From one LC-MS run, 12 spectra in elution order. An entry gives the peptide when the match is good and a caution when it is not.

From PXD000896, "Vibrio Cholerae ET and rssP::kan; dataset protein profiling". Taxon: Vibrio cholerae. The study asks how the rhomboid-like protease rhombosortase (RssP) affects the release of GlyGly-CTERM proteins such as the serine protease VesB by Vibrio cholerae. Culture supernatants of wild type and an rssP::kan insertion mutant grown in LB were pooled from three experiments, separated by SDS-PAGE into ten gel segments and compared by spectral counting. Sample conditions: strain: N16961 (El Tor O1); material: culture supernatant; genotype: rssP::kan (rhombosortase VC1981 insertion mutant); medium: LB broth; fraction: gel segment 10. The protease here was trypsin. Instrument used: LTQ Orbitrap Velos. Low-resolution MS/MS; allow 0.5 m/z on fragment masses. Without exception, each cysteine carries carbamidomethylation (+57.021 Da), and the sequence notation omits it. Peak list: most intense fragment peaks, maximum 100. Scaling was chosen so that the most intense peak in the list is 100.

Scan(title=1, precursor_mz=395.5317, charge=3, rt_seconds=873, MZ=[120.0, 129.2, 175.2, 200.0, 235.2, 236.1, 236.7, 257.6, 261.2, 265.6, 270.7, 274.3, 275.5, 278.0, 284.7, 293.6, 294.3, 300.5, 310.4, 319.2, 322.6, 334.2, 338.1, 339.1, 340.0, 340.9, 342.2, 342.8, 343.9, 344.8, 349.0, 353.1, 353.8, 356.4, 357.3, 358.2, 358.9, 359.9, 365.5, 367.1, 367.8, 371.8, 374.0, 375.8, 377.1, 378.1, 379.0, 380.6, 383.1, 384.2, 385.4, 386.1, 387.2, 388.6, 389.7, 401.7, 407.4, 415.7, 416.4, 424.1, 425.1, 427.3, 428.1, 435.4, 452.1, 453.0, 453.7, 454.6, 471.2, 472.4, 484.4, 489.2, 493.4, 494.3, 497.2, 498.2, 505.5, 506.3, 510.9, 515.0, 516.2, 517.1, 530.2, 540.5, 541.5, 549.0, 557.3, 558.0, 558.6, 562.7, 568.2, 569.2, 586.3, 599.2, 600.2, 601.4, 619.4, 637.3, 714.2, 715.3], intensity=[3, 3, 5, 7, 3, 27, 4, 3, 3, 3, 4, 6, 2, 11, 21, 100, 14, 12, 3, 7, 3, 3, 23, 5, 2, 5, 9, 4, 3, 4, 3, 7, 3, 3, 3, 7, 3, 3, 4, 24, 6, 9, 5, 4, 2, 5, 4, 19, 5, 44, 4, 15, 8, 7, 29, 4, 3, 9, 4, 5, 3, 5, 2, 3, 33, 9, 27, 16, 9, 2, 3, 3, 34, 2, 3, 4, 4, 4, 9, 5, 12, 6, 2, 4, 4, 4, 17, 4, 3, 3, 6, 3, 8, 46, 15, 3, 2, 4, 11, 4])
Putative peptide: AKRDDFNYR - near certain, 98%
Monoisotopic mass: 1183.5734 Da | Organism: Vibrio cholerae
Fragment annotation: Imm-F = 120.0, b2 = 200.0, b4++ = 236.1, b5-H2O++ = 284.7, b5++ = 293.6, y4++ = 300.5, y2 = 338.1, b6++ = 367.1, prec-H2O+++ = 389.7, y3 = 452.1, y3 13C = 453.0, b4 = 471.2, y7++ = 493.4, y8++ = 557.3, b5 = 586.3, y4 = 599.2, y4 13C = 600.2, y5 = 714.2

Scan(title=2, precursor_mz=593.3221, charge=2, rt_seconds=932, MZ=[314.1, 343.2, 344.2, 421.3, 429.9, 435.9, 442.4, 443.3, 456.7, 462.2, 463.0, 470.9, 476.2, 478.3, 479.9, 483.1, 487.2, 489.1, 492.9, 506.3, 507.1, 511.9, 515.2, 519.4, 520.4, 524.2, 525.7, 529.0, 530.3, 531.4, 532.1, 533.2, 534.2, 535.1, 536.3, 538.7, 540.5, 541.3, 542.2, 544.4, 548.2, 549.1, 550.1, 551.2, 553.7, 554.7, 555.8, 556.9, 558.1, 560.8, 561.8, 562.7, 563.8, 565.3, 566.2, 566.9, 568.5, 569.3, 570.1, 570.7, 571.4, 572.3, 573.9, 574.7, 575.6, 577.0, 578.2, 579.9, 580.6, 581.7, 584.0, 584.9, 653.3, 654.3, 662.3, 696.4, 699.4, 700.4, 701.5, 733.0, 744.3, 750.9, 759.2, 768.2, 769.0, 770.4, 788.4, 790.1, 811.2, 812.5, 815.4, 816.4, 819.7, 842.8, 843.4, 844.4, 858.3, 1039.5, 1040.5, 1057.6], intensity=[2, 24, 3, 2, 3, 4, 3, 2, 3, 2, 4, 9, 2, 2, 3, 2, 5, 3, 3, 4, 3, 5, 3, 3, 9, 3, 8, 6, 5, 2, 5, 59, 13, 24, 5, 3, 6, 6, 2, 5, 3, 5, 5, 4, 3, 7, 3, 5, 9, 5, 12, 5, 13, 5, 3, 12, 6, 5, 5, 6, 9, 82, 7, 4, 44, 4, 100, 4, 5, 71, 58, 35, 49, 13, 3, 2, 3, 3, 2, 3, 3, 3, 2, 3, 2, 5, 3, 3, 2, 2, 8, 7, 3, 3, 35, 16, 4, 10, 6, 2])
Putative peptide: FNRDPNVPVK - very likely, 95%
Monoisotopic mass: 1184.6302 Da | Organism: Vibrio cholerae
Fragment annotation: y3 = 343.2, y4 = 442.4, b8++ = 470.9, b4-H2O = 515.2, b4 = 533.2, b4 13C = 534.2, prec-H2O++ = 584.0, y6 = 653.3, y6 13C = 654.3, b6 = 744.3, b7 = 843.4, b7 13C = 844.4, b9 = 1039.5, b9 13C = 1040.5

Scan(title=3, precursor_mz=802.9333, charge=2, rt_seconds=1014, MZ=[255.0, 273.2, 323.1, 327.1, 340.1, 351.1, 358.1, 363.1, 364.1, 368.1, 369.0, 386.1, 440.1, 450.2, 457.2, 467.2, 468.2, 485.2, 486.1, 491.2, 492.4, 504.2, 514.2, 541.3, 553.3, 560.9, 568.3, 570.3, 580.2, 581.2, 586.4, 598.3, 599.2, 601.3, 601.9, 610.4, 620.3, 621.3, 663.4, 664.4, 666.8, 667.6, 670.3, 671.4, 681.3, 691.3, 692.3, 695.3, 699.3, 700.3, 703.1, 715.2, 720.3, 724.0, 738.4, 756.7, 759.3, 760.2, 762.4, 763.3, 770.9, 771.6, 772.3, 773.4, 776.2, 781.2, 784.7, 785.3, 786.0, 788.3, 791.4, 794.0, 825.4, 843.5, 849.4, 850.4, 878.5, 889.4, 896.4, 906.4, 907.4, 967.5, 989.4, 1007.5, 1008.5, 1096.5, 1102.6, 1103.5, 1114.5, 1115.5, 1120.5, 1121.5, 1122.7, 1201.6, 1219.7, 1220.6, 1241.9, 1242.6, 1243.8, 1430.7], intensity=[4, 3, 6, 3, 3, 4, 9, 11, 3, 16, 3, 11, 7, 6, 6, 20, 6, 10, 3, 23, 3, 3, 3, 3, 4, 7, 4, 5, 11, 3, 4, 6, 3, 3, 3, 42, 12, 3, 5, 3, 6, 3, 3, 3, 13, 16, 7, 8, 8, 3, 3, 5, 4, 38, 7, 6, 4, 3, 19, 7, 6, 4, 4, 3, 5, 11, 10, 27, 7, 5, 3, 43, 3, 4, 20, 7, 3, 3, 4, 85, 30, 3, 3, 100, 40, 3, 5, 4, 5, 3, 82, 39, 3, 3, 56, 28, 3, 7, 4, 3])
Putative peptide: SAGGIVLTGSAAEKSTR - near certain, 99%
Monoisotopic mass: 1603.8529 Da | Organism: Vibrio cholerae
Fragment annotation: b4-H2O = 255.0, b4 = 273.2, a5 = 358.1, y3 = 363.1, y3 13C = 364.1, b5-H2O = 368.1, b5-H2O 13C = 369.0, b5 = 386.1, a6 = 457.2, b6-H2O = 467.2, b6-H2O 13C = 468.2, b6 = 485.2, b6 13C = 486.1, y4 = 491.2, y4 13C = 492.4, y10++ = 504.2, a7 = 570.3, b7-H2O = 580.2, b7-H2O 13C = 581.2, b7 = 598.3, b7 13C = 599.2, y12++ = 610.4, y5 = 620.3, y5 13C = 621.3, y13++ = 666.8, a8 = 671.4, b8-H2O = 681.3, y6 = 691.3, y6 13C = 692.3, y14++ = 695.3, b8 = 699.3, b8 13C = 700.3, y15++ = 724.0, b9-H2O = 738.4, y7 = 762.4, y7 13C = 763.3, prec-H2O++ = 794.0, b10-H2O = 825.4, b10 = 843.5, y8 = 849.4, y8 13C = 850.4, y9-NH3 = 889.4, b11-H2O = 896.4, y9 = 906.4, y9 13C = 907.4, b12-H2O = 967.5, y10-H2O = 989.4, y10 = 1007.5, y10 13C = 1008.5, b13-H2O = 1096.5, y11-H2O = 1102.6, b13 = 1114.5, b13 13C = 1115.5, y11 = 1120.5, y11 13C = 1121.5, y12-H2O = 1201.6, y12 = 1219.7, y12 13C = 1220.6, b14 = 1242.6, b14 13C = 1243.8, b16 = 1430.7

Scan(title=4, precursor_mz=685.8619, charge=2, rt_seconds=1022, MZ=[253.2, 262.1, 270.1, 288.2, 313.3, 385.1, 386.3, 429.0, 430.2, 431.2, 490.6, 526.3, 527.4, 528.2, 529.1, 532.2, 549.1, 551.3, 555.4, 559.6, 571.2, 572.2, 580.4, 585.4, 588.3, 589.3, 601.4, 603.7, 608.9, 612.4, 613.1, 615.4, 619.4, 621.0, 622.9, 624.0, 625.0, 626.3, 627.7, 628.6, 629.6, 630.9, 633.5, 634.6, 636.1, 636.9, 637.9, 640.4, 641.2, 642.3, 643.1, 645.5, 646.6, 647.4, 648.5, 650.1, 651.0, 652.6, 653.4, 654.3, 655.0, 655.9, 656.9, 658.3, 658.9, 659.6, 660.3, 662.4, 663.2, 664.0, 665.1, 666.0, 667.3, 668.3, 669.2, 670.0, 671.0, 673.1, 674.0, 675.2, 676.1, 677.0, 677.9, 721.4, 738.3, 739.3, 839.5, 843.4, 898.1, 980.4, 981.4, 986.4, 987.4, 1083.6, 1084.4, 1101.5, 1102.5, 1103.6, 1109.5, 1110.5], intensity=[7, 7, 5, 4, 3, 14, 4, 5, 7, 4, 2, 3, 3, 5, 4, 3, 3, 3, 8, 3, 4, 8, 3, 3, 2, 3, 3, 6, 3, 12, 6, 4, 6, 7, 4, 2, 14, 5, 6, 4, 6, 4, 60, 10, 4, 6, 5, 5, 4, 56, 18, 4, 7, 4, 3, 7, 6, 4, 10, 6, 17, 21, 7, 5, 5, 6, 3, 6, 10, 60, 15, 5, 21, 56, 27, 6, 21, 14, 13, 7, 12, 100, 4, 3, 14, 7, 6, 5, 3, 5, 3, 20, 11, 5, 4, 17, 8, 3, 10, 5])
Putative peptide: LRDFTPLHERS - near certain, 99%
Monoisotopic mass: 1369.7102 Da
Fragment annotation: y2 = 262.1, b2 = 270.1, b3 = 385.1, b3 13C = 386.3, y4 = 528.2, b4 = 532.2, b10++ = 633.5, prec-H2O++ = 677.0, y6 = 738.3, y6 13C = 739.3, y7 = 839.5, b7 = 843.4, b8 = 980.4, b8 13C = 981.4, y8 = 986.4, y8 13C = 987.4, y9 = 1101.5, y9 13C = 1102.5, b9 = 1109.5, b9 13C = 1110.5

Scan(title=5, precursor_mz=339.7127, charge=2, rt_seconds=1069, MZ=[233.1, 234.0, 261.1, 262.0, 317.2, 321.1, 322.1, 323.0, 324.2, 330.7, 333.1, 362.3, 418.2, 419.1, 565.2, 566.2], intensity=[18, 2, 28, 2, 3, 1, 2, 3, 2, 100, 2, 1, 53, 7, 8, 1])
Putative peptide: none found

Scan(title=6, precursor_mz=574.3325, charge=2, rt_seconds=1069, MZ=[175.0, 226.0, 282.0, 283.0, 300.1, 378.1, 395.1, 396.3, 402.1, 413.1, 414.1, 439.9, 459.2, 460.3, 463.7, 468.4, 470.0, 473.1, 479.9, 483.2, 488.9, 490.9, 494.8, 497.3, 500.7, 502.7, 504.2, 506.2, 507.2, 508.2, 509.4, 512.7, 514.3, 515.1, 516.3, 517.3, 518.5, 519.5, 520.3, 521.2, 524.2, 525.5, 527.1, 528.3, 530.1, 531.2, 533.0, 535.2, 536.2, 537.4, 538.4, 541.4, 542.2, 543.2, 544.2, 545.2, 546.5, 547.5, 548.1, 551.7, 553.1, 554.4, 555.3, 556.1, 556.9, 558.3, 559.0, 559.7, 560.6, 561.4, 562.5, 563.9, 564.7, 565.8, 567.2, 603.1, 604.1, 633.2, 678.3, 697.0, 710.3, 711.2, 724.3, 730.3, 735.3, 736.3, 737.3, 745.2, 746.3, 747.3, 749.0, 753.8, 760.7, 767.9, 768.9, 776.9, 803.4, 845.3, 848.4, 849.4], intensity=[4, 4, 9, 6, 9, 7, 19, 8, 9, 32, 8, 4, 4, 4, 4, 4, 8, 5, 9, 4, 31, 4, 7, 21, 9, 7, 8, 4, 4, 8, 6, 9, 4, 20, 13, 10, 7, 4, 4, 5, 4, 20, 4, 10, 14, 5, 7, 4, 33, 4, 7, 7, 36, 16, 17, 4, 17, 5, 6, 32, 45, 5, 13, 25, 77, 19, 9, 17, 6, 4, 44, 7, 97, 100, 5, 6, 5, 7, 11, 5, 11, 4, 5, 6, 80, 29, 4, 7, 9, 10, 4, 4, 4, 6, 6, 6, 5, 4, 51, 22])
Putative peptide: GNKLGYIQVR - very likely, 95%
Monoisotopic mass: 1146.6509 Da | Organism: Vibrio cholerae
Fragment annotation: y1 = 175.0, b3-H2O = 282.0, b3 = 300.1, b4-H2O = 395.1, y3 = 402.1, b4 = 413.1, b4 13C = 414.1, b5 = 470.0, y8++ = 488.9, y4-H2O = 497.3, y4 = 515.1, b6 = 633.2, y5 = 678.3, y6 = 735.3, y6 13C = 736.3, b7 = 746.3, y7 = 848.4, y7 13C = 849.4

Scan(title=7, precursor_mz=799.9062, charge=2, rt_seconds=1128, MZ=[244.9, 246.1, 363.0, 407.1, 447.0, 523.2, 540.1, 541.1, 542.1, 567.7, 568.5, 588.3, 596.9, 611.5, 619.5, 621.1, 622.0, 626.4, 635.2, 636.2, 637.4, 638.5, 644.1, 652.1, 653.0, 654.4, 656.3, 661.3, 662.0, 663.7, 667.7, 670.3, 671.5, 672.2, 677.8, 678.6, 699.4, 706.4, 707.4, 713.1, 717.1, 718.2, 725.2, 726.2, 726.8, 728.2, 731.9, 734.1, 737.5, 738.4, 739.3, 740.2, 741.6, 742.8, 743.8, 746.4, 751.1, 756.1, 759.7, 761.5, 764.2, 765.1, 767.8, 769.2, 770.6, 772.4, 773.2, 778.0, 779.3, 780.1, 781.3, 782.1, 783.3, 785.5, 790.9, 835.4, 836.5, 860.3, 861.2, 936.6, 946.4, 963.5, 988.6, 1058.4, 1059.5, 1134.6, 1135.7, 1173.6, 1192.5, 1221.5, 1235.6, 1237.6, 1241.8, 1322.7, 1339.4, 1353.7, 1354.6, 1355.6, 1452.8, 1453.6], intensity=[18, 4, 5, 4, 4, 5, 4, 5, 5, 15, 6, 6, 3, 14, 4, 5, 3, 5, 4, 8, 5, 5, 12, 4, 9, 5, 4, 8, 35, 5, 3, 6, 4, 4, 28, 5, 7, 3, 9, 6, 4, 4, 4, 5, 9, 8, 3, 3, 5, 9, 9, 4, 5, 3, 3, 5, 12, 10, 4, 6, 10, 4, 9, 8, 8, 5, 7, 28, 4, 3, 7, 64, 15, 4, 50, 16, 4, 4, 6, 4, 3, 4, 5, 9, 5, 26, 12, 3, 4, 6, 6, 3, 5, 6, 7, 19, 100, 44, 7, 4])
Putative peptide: FETSPSDKATQFIK - near certain, 99%
Monoisotopic mass: 1597.7988 Da
Fragment annotation: y10++ = 567.7, y11++ = 611.5, y5 = 636.2, y12-H2O++ = 653.0, y12++ = 662.0, y6 = 707.4, b13++ or y13++ = 726.8, b7 = 764.2, b7 13C = 765.1, prec-H2O++ = 790.9, y7 = 835.4, y7 13C = 836.5, b9-NH3 = 946.4, b9 = 963.5, y10 = 1134.6, y10 13C = 1135.7, b11 = 1192.5, y11 = 1221.5, b13 = 1452.8, b13 13C = 1453.6

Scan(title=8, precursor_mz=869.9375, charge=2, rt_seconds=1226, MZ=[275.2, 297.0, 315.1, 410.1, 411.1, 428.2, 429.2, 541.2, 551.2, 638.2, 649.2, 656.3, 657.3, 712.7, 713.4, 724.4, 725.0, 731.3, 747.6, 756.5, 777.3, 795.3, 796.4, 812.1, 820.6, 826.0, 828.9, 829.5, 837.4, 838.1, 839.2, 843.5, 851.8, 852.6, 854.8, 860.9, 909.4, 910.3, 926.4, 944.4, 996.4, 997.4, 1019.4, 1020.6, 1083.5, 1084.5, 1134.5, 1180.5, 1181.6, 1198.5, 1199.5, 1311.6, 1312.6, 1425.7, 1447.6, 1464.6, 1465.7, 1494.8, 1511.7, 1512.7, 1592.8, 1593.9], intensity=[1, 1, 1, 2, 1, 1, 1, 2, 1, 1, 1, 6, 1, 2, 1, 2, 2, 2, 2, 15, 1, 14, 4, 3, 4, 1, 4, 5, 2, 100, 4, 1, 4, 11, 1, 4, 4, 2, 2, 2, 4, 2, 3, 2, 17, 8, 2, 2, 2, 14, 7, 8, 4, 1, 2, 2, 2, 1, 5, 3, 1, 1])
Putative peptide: VQSLLDSSNPFM(+15.99)EKK - near certain, 99%
Monoisotopic mass: 1737.8607 Da
Fragment annotation: y2 = 275.2, y4 = 551.2, b6 = 656.3, b6 13C = 657.3, y12++ = 712.7, y13-H2O++ = 747.6, y13++ = 756.5, y6 = 795.3, y6 13C = 796.4, y14++ = 820.6, prec-H2O++ = 860.9, y7 = 909.4, y7 13C = 910.3, b9 = 944.4, y8 = 996.4, y8 13C = 997.4, y9 = 1083.5, y9 13C = 1084.5, y10 = 1198.5, y10 13C = 1199.5, y11 = 1311.6, y11 13C = 1312.6, b13 = 1464.6, b13 13C = 1465.7, y13 = 1511.7, y13 13C = 1512.7

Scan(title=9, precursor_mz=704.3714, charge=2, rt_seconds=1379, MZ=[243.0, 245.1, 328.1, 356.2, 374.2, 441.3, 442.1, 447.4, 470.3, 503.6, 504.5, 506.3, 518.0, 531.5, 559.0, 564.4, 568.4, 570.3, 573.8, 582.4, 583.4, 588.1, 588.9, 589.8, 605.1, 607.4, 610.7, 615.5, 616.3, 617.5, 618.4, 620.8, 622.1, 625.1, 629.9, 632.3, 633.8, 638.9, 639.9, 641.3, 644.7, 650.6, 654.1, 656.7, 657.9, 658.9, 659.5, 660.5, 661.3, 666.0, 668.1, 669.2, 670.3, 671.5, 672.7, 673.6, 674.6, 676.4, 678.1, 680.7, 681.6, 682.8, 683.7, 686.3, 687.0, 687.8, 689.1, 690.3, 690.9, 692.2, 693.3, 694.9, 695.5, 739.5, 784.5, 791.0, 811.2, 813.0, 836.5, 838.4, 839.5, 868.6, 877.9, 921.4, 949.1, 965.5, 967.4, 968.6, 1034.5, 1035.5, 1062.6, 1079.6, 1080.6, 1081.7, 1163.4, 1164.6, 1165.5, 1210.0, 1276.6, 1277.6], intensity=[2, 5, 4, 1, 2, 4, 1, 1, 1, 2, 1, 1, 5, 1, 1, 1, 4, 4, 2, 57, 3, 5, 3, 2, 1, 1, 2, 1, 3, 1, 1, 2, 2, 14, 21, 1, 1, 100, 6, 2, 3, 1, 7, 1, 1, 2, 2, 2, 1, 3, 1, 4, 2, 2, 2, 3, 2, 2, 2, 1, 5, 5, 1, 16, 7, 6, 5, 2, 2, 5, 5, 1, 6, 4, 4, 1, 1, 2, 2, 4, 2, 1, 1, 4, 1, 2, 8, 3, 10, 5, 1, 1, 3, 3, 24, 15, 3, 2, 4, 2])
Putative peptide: TPEIEVDHIELL - near certain, 99%
Monoisotopic mass: 1406.7293 Da
Fragment annotation: y2 = 245.1, b3 = 328.1, b4 = 441.3, b4 13C = 442.1, b5 = 570.3, b10++ = 582.4, b11-H2O++ = 629.9, b11++ = 638.9, b6 = 669.2, b6 13C = 670.3, prec-H2O++ = 695.5, y7 = 838.4, y7 13C = 839.5, b8 = 921.4, y8 = 967.4, y8 13C = 968.6, b9 = 1034.5, b9 13C = 1035.5, y9 = 1080.6, y9 13C = 1081.7, b10 = 1163.4, b10 13C = 1164.6, b11 = 1276.6, b11 13C = 1277.6

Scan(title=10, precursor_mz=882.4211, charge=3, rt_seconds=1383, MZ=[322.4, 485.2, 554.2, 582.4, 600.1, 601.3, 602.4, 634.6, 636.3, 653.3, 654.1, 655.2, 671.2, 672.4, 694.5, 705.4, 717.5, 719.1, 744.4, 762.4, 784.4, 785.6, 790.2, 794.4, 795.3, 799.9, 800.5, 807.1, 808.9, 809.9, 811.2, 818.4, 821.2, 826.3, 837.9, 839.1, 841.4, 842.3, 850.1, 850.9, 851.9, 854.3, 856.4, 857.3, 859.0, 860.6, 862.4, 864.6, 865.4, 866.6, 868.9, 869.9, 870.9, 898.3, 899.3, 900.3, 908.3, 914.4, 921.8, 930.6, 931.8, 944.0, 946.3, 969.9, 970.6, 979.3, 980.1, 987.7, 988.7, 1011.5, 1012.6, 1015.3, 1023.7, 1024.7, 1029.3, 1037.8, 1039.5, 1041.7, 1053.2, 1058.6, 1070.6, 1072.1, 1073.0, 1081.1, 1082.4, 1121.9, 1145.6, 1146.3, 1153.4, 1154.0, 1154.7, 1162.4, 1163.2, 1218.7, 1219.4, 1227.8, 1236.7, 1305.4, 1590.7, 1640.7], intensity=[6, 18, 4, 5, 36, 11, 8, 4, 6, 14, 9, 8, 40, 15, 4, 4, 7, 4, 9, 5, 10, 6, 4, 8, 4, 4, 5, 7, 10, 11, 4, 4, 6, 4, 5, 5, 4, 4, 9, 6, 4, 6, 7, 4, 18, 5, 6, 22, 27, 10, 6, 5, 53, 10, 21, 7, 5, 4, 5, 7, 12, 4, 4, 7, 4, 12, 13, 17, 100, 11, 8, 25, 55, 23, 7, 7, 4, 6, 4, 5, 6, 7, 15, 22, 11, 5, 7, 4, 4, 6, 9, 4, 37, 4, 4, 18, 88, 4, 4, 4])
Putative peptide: ELNGASVCVQSGTTTELNLADYFR - near certain, 99%
Monoisotopic mass: 2644.2439 Da
Fragment annotation: y3 or b5 = 485.2, b6-H2O = 554.2, y4 = 600.1, y4 13C = 601.3, b7-H2O or y5-H2O = 653.3, y5 or b7 = 671.2, b15-H2O++ = 744.4, y6 = 784.4, y6 13C = 785.6, y14++ = 794.4, b16-H2O++ = 808.9, b17-H2O++ = 865.4, y7 = 898.3, y16-NH3++ or y16-H2O++ = 899.3, b18++ = 931.8, y17++ or b19++ = 987.7, y8 = 1011.5, y8 13C = 1012.6, b20++ = 1023.7, b10 = 1058.6, y19++ or b21++ = 1081.1, b22++ = 1162.4

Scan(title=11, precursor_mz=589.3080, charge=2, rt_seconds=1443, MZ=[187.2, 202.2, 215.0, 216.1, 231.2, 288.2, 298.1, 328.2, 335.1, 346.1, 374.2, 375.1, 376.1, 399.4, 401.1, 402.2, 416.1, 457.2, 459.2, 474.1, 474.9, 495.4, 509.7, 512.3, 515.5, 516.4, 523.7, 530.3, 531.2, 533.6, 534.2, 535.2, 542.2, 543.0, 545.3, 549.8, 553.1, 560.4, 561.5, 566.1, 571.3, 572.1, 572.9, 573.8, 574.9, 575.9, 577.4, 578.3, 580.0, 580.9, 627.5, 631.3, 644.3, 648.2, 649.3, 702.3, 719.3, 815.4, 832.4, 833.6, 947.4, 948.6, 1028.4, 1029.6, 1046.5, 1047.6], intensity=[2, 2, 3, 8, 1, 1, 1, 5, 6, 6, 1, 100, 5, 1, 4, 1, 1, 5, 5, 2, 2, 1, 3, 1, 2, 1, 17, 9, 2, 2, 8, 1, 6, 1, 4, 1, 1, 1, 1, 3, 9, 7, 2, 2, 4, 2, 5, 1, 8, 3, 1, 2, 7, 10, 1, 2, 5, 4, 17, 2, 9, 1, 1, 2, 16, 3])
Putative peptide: AFSDLNAIDVL - near certain, 99%
Monoisotopic mass: 1176.6027 Da
Fragment annotation: y3-H2O = 328.2, y3 = 346.1, y4 = 459.2, y5 = 530.3, y5 13C = 531.2, b5 = 534.2, b5 13C = 535.2, prec-H2O++ = 580.0, b6-NH3 = 631.3, y6 = 644.3, b6 = 648.2, b6 13C = 649.3, b7 = 719.3, b8-NH3 = 815.4, b8 = 832.4, b9 = 947.4, b9 13C = 948.6, b10-NH3 = 1029.6, b10 = 1046.5, b10 13C = 1047.6

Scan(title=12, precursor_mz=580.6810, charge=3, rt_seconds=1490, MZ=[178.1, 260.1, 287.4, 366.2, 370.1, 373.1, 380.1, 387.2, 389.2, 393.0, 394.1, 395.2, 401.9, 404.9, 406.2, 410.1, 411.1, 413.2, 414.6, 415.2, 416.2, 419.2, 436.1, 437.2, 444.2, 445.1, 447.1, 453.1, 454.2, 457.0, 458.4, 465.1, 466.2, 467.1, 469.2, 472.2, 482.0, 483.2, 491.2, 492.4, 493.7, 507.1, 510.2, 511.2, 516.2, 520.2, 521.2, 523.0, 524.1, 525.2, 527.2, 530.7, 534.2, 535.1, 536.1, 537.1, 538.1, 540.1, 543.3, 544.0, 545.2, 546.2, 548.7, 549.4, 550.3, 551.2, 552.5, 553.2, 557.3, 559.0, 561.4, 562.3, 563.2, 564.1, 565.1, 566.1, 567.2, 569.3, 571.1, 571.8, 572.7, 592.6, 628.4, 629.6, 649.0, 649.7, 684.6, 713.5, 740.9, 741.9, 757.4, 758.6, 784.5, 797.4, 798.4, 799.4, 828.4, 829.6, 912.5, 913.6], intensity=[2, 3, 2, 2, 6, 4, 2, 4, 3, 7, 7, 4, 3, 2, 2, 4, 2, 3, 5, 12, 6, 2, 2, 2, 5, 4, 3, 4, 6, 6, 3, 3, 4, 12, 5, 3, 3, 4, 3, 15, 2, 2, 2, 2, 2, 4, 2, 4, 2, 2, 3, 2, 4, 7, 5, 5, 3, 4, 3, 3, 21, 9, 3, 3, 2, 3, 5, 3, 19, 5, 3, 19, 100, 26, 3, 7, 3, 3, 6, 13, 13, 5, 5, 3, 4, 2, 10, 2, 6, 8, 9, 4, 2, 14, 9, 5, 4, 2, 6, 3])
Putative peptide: IPVFGVDALAEALALIK - very likely, 90%
Monoisotopic mass: 1739.0233 Da | Organism: Vibrio cholerae
Fragment annotation: y2 = 260.1, y3 = 373.1, y8++ = 415.2, y4 = 444.2, b10++ = 492.4, y5 = 557.3, y6 = 628.4, b14++ = 684.6, y7 = 757.4, y7 13C = 758.6, b16++ = 797.4, y8 = 828.4, y8 13C = 829.6, b9 = 912.5, b9 13C = 913.6